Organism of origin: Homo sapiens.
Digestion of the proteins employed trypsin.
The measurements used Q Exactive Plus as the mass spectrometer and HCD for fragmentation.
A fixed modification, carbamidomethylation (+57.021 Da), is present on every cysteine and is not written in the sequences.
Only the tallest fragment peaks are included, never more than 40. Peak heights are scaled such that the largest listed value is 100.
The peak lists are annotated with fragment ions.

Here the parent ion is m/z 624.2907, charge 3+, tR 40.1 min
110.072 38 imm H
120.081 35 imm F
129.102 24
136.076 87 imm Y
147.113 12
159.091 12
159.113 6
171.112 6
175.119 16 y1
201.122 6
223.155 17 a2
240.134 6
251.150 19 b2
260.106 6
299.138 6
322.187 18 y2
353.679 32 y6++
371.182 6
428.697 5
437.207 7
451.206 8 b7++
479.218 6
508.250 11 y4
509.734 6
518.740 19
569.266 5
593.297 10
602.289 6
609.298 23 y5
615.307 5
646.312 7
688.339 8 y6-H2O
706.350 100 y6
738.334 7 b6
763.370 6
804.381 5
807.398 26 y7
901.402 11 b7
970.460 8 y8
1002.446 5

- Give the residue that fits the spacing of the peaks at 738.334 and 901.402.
  Peak-to-peak difference 163.068; matches tyrosine (Y), residue mass 163.063.

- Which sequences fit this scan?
  - HIKEN[Deamidated]DYYTPTGEFR, probable

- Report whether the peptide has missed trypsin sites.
  Yes, 1; the enzyme did not cut after K3.

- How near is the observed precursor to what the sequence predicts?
  Expected m/z 624.2917; deviation -1.6 ppm.

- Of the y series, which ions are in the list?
  y1, y2, y4, y5, y6, y7 and y8.

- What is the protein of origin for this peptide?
  Dolichyl-diphosphooligosaccharide--protein glycosyltransferase subunit STT3A (STT3A, P46977), residues 611 to 625.